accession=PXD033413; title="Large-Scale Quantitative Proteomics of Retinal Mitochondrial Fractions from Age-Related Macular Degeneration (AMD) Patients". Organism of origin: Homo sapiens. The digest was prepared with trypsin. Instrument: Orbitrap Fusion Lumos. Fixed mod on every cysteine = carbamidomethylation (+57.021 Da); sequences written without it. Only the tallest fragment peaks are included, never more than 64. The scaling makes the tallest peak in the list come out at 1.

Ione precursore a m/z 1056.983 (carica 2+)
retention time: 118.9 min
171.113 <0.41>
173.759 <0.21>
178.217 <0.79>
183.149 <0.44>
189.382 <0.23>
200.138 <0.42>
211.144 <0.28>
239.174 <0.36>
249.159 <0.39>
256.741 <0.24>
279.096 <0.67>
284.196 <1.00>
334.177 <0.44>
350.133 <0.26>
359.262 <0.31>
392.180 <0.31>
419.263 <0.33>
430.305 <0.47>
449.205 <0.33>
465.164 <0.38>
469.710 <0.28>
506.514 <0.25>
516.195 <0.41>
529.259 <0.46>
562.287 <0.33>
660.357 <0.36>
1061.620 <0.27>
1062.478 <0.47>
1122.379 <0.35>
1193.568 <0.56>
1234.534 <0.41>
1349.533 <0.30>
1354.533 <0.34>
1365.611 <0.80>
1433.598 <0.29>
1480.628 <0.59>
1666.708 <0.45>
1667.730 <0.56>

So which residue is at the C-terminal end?
Leucine or isoleucine, L/I.

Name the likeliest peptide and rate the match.
LGIYDADGDGDFDVDDAKVL (confidence 99%)

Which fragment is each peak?
b3 at 284.196 | y13 at 1365.611 | y14 at 1480.628 | y11 at 1193.568 | y4 at 430.305 | y16 at 1666.708 | internal GIY at 334.177 | b2 at 171.113 | internal YDAD at 465.164 | y6 at 660.357 | b13 at 1354.533 | b5 at 562.287 | internal GIYD at 449.205 | internal IYD at 392.180 | y3 at 359.262 | internal YDA at 350.133

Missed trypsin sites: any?
Number missed: 1, directly after K18.

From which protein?
Aspartyl/asparaginyl beta-hydroxylase (ASPH, Q12797), residues 87 to 106.

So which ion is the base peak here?
The ion at m/z 284.196 is b3, corresponding to the first 3 residues (LGI), charge 1+.